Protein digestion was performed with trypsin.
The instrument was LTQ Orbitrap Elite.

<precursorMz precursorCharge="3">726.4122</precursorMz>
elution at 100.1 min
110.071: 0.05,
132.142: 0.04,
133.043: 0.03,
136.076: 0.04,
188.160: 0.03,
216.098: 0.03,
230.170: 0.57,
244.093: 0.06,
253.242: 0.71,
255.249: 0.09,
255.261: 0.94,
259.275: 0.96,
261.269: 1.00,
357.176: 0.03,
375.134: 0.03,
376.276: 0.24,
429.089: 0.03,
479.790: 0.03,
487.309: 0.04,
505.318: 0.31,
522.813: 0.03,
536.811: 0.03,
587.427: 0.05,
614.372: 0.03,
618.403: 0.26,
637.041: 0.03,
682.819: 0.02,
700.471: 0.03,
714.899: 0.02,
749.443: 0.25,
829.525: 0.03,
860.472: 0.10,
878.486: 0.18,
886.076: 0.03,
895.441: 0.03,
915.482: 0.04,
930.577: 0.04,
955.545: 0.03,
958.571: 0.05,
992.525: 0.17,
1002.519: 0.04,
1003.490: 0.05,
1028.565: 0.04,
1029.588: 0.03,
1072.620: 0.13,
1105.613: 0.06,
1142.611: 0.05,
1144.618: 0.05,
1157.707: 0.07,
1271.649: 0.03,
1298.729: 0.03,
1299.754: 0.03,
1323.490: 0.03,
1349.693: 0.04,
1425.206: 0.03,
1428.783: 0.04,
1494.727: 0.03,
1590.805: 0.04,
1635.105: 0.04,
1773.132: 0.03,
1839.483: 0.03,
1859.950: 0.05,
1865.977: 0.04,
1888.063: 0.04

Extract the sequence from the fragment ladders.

With m/z 726.4122 and charge 3+, the precursor has a neutral mass of 2176.215 Da.

y ladder, read from the C-terminal end, beginning with water plus a proton (19.018):
y1 376.276: +357.258 = K(+229.16)
y2 505.318: +129.042 = E
y3 618.403: +113.085 = L/I
y4 749.443: +131.040 = M
y5 878.486: +129.043 = E
y6 992.525: +114.039 = N
y7 1105.613: +113.088 = L/I
y? 1590.805: +485.192 = a gap (residues unknown)
Gap from the last y ion to MH+: 586.42 = K(+229.16) with the terminal +229.16

b ladder (N-terminus first), start = proton (1.007):
b1 587.427: +586.420 = K(+229.16) with the terminal +229.16
b3 829.525: +242.098 = maybe N + Q; order not shown
b4 958.571: +129.046 = E
b5 1072.620: +114.049 = N
b7 1299.754: +227.134 = maybe A + R, or L/I + N, or Q + V; order not shown
b8 1428.783: +129.029 = E

These steps get as far as (+229.16)-K(+229.16)[242.098]ENLNEMLEK(+229.16), leaving the gaps open. Any L could be I.

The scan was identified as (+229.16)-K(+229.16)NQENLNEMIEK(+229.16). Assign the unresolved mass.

The gap of 242.098 is NQ, calculated 242.102.
Peptide mass: 2176.213 Da (calculated).

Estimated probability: 99%
Annotation: [(230.170, "tag ion"), (357.176, "ENL internal"), (375.134, "NEM internal"), (376.276, "y1"), (479.790, "b4(2+)"), (487.309, "y2-18"), (505.318, "y2"), (536.811, "b5(2+)"), (587.427, "b1"), (618.403, "y3"), (714.899, "b8(2+)"), (749.443, "y4"), (829.525, "b3"), (860.472, "y5-18"), (878.486, "y5"), (930.577, "a4"), (958.571, "b4"), (992.525, "y6"), (1072.620, "b5"), (1105.613, "y7"), (1299.754, "b7"), (1428.783, "b8"), (1590.805, "y11")]